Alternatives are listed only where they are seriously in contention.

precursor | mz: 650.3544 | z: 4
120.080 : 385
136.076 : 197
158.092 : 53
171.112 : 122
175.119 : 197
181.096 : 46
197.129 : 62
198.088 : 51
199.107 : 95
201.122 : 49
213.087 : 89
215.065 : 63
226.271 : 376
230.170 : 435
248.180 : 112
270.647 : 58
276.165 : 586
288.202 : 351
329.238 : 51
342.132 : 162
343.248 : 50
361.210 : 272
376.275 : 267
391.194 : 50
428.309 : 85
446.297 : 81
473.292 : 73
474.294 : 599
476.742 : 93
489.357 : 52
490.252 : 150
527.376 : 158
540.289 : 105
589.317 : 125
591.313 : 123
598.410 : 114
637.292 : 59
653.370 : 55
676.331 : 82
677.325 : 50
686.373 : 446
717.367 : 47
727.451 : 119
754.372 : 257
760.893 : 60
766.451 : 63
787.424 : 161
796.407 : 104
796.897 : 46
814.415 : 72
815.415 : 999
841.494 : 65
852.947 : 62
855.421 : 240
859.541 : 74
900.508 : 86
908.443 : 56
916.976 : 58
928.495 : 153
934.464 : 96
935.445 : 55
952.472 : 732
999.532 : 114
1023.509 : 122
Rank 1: (tmt)-MEVSQEDDK(tmt)ALQLLHDIR
Conf.: 99%
PTMs: a TMT 6/10/11-plex tag on the N-terminus and a TMT 6/10/11-plex tag on K9
Error: -0.1 ppm
Matched intensity: 20%
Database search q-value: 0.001
Protein match: Citron Rho-interacting kinase (CIT, O14578)
Position in protein: 526-543
Organism: Homo sapiens
Order taken from the database: S4-A10, H15-D16
Fragment assignments: 158.092 = y1-NH3; 175.119 = y1; 230.170 = tag ion; 270.647 = y4 2+; 288.202 = y2; 361.210 = b1; 490.252 = b2; 540.289 = y4; 589.317 = b3; 653.370 = y5; 766.451 = y6; 796.407 = b10 2+; 852.947 = b11 2+; 916.976 = b12 2+

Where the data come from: The sample under study is from Homo sapiens. Proteins were subjected to digestion with trypsin. Instrument: Orbitrap Fusion; fragmentation: HCD.